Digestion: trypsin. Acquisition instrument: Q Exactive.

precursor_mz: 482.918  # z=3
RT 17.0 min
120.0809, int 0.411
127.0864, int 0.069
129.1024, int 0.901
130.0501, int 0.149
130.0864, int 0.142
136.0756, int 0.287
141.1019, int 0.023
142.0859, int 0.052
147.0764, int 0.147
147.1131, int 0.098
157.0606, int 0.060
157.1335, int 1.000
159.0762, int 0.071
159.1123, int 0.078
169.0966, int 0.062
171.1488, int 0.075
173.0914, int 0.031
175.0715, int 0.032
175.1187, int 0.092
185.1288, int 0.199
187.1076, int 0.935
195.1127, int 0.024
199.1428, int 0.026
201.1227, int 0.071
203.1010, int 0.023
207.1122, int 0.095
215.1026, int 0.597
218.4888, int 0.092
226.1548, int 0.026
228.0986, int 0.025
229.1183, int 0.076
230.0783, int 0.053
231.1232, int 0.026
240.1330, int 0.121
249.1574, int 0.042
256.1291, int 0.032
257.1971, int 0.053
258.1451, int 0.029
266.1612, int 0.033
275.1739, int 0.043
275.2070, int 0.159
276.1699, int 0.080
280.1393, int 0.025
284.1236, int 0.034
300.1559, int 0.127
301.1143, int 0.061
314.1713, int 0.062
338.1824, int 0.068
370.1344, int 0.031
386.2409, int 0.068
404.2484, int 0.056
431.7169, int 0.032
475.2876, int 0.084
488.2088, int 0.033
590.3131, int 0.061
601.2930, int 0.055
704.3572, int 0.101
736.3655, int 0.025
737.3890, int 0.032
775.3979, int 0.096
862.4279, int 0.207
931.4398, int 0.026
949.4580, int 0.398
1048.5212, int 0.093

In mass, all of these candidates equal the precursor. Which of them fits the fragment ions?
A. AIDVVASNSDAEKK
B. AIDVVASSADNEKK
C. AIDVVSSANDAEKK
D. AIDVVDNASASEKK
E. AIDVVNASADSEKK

Option C. Number of matched b and y ions: 9 for A, 8 for B, 13 for C, 7 for D and 7 for E.

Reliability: 0.99
Peak annotations:
- 129.1024: y1-H2O
- 130.0864: y1-NH3
- 147.1131: y1
- 157.1335: a2
- 185.1288: b2
- 257.1971: y2-H2O
- 275.2070: y2
- 300.1559: b3
- 301.1143: int(AND)
- 314.1713: int(DVV)
- 386.2409: y3-H2O
- 404.2484: y3
- 431.7169: y8²⁺
- 475.2876: y4
- 590.3131: y5
- 704.3572: y6
- 775.3979: y7
- 862.4279: y8
- 931.4398: y9-H2O
- 949.4580: y9
- 1048.5212: y10